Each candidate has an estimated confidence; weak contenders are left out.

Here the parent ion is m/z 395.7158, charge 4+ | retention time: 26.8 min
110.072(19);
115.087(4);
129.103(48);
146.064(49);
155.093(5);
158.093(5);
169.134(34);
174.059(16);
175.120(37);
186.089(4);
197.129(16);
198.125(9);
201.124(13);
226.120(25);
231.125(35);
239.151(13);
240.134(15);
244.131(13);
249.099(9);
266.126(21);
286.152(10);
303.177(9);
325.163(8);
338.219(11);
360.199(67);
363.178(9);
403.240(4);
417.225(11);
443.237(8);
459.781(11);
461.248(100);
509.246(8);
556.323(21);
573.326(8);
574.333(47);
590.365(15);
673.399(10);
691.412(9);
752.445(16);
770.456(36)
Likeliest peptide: [+43.0058]-MNKHQKPVLTGQR
Chance of being right: 0.90
Modifications: carbamylation on the N-terminus; Elemental formula: C66H114N24O19S; Monoisotopic mass: 1578.8413 Da; Intensity explained: 62%; Order not fixed by the main ion series: M1-K6
Labelled peaks: 110.072 = imm(H), 158.093 = y1-NH3, 169.134 = internal-PV-CO, 175.120 = y1, 186.089 = internal-GQ, 197.129 = internal-PV, 231.125 = y4^2, 266.126 = internal-HQ, 286.152 = y2-NH3, 303.177 = y2, 360.199 = y3, 443.237 = y4-H2O, 461.248 = y4, 556.323 = y5-H2O, 573.326 = y10-H2O^2, 574.333 = y5, 673.399 = y6, 752.445 = y7-H2O, 770.456 = y7

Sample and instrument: Sample from Homo sapiens. The peptides come from proteins digested with trypsin. Fragment ions were generated by HCD.